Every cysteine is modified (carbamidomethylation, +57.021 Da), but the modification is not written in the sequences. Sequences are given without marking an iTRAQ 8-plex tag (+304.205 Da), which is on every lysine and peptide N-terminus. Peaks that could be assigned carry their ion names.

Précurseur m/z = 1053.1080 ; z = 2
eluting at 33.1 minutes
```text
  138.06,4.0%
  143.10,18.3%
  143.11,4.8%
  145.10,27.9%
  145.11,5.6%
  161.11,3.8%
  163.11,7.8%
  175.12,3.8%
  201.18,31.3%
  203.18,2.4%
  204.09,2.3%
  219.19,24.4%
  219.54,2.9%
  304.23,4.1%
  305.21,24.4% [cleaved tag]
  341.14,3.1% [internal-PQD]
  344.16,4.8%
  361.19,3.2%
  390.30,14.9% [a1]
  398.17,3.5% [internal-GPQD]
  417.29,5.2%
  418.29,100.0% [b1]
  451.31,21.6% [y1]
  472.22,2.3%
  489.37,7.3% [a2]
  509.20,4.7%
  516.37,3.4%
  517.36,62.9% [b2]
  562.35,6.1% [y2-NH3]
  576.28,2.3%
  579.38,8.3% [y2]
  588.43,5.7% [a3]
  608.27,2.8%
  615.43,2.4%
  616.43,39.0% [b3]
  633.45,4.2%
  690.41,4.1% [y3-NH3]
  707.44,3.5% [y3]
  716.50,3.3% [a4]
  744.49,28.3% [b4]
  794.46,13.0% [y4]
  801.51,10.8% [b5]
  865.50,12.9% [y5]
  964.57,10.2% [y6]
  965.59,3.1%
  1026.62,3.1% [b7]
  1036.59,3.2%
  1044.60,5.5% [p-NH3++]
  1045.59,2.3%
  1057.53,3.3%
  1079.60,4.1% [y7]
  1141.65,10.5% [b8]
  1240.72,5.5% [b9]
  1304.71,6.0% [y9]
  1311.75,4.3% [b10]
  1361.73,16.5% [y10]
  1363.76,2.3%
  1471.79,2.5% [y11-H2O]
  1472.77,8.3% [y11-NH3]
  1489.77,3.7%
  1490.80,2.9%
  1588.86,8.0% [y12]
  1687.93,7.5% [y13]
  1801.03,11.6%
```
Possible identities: {"IVVQGPQDVASQQK": 0.99}
Calculated mass: 2104.2102 Da
Precursor mass error: -4.1 ppm
Share of listed intensity explained: 69%
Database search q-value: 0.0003
Organism: Penaeus vannamei
Measured neutral mass: 2104.201 Da
Residues whose order the peaks leave open: P6-Q7

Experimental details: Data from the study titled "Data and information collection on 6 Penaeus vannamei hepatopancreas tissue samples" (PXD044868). Species sampled: Penaeus vannamei. Sample conditions: material: hepatopancreas; treatment: white spot syndrome virus infection; time: 12 h post infection. Protease: trypsin. Instrument of acquisition: Q Exactive HF.